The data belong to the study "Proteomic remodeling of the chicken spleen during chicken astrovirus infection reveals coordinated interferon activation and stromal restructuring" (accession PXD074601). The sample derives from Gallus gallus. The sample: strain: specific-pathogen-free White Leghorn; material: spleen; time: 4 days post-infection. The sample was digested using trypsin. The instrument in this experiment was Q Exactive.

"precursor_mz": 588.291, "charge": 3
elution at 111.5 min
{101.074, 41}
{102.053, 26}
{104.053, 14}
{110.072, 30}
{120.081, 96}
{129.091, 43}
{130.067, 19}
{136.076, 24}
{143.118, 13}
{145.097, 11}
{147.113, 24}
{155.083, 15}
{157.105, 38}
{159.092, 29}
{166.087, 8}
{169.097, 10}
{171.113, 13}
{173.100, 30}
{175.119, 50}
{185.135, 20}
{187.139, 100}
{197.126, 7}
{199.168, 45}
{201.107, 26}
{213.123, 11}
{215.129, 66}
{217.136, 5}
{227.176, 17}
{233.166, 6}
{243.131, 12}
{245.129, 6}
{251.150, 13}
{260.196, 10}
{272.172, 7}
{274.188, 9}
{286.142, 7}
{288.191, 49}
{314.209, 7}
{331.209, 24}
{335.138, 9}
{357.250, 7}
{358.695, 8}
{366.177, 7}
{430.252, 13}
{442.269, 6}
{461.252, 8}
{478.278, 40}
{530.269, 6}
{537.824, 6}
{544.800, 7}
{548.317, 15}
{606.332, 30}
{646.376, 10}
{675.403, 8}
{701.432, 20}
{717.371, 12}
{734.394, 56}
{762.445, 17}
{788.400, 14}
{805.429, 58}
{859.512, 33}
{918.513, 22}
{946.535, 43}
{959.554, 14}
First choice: VDATEEAELAQQFGVR
Confidence: confident
Calculated mass: 1761.8533 Da
Share of listed intensity explained: 29%
Bond coverage: 9 of 15
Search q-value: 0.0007
Protein's organism: Gallus gallus
Order not fixed by the main ion series: V1-A3, T4-E8
Peak labels: y1 (175.12); y2 (274.19); y3 (331.21); y4 (478.28); y5 (606.33); y6 (734.39); y7 (805.43); y8 (918.51); b3 (286.14); y4-NH3 (461.25); y6-NH3 (717.37); y7-NH3 (788.40); imm F (120.08)